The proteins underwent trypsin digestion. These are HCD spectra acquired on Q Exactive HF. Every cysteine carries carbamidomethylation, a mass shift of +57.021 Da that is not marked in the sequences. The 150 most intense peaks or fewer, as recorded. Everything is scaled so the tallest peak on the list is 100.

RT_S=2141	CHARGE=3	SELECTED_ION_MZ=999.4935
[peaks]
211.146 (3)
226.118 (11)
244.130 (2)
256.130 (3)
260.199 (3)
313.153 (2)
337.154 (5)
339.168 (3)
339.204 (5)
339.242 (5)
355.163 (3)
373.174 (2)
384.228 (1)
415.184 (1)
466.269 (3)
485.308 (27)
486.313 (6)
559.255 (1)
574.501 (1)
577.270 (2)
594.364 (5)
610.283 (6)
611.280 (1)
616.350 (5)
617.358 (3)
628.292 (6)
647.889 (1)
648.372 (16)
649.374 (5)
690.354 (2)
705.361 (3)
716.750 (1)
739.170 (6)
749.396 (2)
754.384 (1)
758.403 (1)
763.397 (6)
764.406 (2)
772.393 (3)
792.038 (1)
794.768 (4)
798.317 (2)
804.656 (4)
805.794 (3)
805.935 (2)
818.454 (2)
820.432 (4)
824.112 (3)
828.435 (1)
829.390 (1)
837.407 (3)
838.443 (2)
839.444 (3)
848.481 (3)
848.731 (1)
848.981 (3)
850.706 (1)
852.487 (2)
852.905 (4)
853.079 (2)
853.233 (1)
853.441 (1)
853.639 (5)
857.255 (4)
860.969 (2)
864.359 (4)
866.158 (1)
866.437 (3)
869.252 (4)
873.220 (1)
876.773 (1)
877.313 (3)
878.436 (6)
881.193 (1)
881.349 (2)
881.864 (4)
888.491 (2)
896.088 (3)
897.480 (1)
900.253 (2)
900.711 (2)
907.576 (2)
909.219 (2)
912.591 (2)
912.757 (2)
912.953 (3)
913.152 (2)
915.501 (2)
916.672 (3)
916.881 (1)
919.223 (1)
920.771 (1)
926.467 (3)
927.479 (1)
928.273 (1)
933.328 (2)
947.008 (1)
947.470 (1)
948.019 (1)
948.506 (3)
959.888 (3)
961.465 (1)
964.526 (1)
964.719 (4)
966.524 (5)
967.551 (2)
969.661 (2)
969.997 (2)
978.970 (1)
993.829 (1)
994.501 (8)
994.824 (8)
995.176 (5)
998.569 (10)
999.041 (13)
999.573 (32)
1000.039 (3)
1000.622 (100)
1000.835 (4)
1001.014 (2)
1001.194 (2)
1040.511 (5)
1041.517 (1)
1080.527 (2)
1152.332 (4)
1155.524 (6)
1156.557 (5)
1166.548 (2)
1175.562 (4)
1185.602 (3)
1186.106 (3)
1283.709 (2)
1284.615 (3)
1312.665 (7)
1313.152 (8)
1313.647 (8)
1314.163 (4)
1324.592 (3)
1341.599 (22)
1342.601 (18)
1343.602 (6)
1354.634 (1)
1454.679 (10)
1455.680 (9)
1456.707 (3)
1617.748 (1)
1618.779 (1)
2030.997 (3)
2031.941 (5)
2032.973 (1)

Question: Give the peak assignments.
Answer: 260.199: y2, 485.308: y4, 648.372: y5, 763.397: y6, 926.467: y7, 1040.511: y8, 1155.524: y9, 1341.599: y11, 1454.679: y12, 1617.748: y13, 1312.665: y23 2+, 373.174: b3, 628.292: b6, 838.443: b8, 966.524: b9, 690.354: b13 2+, 828.435: b15 2+, 978.970: b18 2+, 1324.592: y11-NH3, 355.163: b3-H2O, 610.283: b6-H2O, 820.432: b8-H2O, 948.506: b9-H2O, 912.953: b17-NH3 2+, 1166.548: b21-NH3 2+, 993.829: precursor-NH3 3+, 256.130: int(PSA), 313.153: int(PTN), 339.204: int(PQI), 339.242: int(PIK), 384.228: int(KPSA), 415.184: int(IGED), 466.269: int(PSAPI), 594.364: int(PSAPIK), 486.313: y4 13C, 649.374: y5 13C, 764.406: y6 13C, 1041.517: y8 13C, 1342.601: y11 13C, 1343.602: y11 13C2, 1455.680: y12 13C

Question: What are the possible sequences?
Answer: EDKPSAPIKPTNTYIGEDNYDYPQIK - 0.99